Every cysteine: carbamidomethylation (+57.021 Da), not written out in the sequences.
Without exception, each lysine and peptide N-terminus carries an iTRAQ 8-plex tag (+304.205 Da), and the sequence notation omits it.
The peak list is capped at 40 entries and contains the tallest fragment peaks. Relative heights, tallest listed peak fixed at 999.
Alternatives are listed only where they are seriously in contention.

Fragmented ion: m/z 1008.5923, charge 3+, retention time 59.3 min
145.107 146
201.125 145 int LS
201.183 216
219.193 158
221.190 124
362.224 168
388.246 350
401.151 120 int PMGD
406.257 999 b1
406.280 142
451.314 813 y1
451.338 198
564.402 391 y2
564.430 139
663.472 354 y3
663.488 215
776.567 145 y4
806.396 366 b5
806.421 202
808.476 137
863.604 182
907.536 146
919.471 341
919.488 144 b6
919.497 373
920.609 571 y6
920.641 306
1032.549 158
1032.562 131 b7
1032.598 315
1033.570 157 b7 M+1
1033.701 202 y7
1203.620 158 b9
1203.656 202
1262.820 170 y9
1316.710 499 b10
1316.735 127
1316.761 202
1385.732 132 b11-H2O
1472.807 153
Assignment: TPMGDLLGNLSSLSATQLGSIVIK (prob. 0.99)
Mass error: +11.7 ppm
Bonds covered: 13 of 23

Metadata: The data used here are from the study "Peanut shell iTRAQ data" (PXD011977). The sample was sourced from Arachis hypogaea. The sample: run type: fraction series; material: shell; extract: high-pH reversed-phase peptide fraction; itraq channels: mixed treatment conditions. The sample was digested using trypsin. Acquisition instrument: TripleTOF 5600.